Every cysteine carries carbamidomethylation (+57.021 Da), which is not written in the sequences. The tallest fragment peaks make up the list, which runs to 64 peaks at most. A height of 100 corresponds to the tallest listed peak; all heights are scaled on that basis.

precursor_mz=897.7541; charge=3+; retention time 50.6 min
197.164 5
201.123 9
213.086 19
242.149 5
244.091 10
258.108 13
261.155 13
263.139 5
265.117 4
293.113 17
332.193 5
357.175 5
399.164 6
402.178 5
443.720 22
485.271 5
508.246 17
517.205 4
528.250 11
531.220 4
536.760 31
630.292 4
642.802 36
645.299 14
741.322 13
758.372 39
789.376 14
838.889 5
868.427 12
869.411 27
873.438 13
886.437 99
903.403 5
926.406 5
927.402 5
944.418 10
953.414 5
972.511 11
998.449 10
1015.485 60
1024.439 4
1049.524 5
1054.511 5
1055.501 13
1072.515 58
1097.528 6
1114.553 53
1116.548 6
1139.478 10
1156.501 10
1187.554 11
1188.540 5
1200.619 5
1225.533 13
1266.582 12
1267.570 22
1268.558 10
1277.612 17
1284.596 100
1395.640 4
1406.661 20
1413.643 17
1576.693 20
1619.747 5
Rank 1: KLNECLQEVYEPDWPGRDEANK isolated at M+1 - 0.90
Modified residues: only the fixed ones | Calculated mass: 2689.2442 Da | Intensity explained: 84% | Measured neutral mass: 2690.240 Da (M+1 peak) | Order taken from the database: K1-E4, W14-P15, G16-E19, N21-K22
Annotated peaks: 1284.596 [y11], 886.437 [b7], 1015.485 [b8], 1072.515 [y9], 1114.553 [b9], 758.372 [b6], 642.802 [y11²⁺], 536.760 [y9²⁺], 869.411 [b7-NH3], 1267.570 [y11-NH3], 443.720 [b7²⁺], 1576.693 [y13], 1406.661 [b11], 213.086 [int(PD)], 293.113 [int(YE)], 1413.643 [y12], 508.246 [b8²⁺], 1277.612 [b10], 789.376 [y7], 645.299 [b5], 1055.501 [y9-NH3], 258.108 [int(QE)], 261.155 [y2], 1266.582 [y11-H2O], 868.427 [b7-H2O], 1187.554 [y10], 528.250 [y9-NH3²⁺], 998.449 [b8-NH3], 244.091 [int(NE)], 1097.528 [b9-NH3], 399.164 [int(PDW)], 242.149 [int(LQ)], 357.175 [int(LNE)], 263.139 [int(VY)], 332.193 [y3], 485.271 [b4], 1054.511 [y9-H2O], 402.178 [int(CLQ)], 265.117 [int(YE-CO)], 517.205 [int(LNEC)], 531.220 [int(ECLQ)], 1395.640 [y12-H2O]

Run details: The specimen is from Homo sapiens. Conditions of this sample: clinical group: rheumatoid arthritis; material: CD8+ T cells; treatment: tocilizumab; time: 4 months; method: LC-MS/MS Q Exactive. Enzyme: trypsin. Fragmentation method: HCD.